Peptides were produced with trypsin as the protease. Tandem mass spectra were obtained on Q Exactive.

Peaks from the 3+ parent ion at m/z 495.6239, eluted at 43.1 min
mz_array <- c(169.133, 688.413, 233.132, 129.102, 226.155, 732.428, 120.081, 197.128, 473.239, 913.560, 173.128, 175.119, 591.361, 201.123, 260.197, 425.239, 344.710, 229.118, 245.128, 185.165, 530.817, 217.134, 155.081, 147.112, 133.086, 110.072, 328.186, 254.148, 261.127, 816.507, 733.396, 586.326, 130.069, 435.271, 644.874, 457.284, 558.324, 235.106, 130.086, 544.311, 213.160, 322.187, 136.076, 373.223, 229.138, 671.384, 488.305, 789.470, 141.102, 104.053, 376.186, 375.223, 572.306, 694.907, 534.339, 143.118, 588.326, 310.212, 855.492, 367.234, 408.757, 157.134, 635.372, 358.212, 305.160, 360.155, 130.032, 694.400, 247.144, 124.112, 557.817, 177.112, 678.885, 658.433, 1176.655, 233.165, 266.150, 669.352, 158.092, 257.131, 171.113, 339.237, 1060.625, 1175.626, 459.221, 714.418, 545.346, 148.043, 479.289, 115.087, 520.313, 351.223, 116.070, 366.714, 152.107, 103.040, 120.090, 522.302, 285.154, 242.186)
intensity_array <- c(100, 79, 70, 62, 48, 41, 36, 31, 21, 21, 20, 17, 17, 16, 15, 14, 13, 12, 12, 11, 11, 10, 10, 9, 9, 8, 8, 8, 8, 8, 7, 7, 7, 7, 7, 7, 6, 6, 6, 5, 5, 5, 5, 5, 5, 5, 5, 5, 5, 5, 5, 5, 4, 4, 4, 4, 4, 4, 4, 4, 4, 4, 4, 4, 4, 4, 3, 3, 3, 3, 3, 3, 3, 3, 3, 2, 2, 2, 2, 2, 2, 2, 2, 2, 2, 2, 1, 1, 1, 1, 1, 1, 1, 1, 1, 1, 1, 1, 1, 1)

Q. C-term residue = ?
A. Arginine (R)

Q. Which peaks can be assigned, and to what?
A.
120.081,imm. F
155.081,int PG
158.092,y1-NH3
169.133,a2
175.119,y1
185.165,int VI-CO
197.128,b2
201.123,int ID-CO
213.160,int VI
217.134,int FP-CO
226.155,int PK
229.118,int ID
245.128,int FP
254.148,int PGV
305.160,y2-NH3
310.212,b3
322.187,y2
328.186,int VID
344.710,y6^2+
360.155,int DFP
367.234,int PGVI
373.223,int FPK
376.186,int IDF
408.757,y7^2+
425.239,b4
435.271,y3
457.284,y8^2+
473.239,int IDFP
522.302,y9-NH3^2+
530.817,y9^2+
534.339,y4
544.311,a5
572.306,b5
588.326,y10^2+
591.361,y5
644.874,y11^2+
669.352,b6
671.384,y6-NH3
688.413,y6
816.507,y7
913.560,y8
1060.625,y9

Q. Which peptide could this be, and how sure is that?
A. {"PVIDFPKPGVIFR": "confident, 99%"}

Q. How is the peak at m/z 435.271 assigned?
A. The annotation at m/z 435.271 is y3, which stands for the last 3 residues (IFR), charge 1+.

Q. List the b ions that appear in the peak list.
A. b2, b3, b4, b5 and b6.